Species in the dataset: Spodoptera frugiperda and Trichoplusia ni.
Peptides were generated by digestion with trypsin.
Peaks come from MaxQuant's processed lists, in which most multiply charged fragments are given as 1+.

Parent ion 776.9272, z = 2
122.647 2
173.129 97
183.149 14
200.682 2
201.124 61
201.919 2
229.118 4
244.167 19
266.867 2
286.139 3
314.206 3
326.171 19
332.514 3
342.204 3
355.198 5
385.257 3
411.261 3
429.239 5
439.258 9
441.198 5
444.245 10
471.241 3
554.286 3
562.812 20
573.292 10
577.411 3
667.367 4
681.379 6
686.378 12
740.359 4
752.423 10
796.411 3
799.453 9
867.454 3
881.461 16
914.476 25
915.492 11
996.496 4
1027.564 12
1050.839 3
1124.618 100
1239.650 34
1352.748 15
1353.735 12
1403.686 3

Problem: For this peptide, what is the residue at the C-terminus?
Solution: K, that is, lysine.

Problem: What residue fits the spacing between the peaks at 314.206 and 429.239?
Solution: Gap of 115.033 observed, consistent with residue mass 115.027 for aspartate (D).

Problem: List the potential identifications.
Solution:
* SILDPIDILEAEPK (99%)

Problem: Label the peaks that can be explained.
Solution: 244.167 y2; 444.245 y4; 573.292 y5; 686.378 y6; 799.453 y7; 914.476 y8; 1027.564 y9; 1124.618 y10; 562.812 y10 2+; 1239.650 y11; 1352.748 y12; 201.124 b2; 314.206 b3; 429.239 b4; 355.198 y3-H2O; 173.129 a2; 229.118 int LD; 326.171 int LDP; 342.204 int ILD; 439.258 int ILDP; 441.198 int DPID; 681.379 int PIDILE

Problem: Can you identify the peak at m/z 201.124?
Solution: That's b2 at m/z 201.124, in other words the first 2 residues (SI), charge 1+.

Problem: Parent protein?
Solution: Protein disabled-like isoform X1 (LOC113503760, A0A7E5WLM8, Trichoplusia ni), residues 746 to 759.